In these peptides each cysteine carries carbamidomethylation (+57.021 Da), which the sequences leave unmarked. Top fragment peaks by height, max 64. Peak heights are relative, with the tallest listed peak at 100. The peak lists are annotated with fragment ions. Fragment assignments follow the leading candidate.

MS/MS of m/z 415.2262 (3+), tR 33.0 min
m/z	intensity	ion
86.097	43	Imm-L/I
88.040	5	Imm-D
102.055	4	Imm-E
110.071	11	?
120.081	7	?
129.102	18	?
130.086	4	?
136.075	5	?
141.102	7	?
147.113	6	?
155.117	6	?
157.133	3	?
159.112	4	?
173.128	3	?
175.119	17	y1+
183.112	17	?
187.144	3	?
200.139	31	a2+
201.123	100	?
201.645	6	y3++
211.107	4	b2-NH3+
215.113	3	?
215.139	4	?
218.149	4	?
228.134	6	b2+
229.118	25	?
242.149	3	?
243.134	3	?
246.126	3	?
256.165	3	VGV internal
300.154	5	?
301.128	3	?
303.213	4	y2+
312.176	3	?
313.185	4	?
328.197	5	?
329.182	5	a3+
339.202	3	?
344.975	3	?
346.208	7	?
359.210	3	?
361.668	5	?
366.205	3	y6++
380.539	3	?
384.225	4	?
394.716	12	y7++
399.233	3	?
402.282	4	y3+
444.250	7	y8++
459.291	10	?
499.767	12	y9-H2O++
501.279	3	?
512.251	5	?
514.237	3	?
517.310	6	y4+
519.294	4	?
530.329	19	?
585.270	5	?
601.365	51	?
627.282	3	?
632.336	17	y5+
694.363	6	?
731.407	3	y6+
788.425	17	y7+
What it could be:
1. NIEVGVDDVKR (0.99)
Error: -0.0 ppm
Bond coverage: 9 of 10
From protein: RuvB-like helicase (100122898, A0A7M7H228)
Observed mass: 1242.657 Da
Order taken from the database: N1-I2

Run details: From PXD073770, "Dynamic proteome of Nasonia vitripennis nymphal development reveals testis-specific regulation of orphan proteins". Sample origin: Nasonia vitripennis. Enzymatic digestion was performed using trypsin. The instrument in this experiment was Q Exactive HF.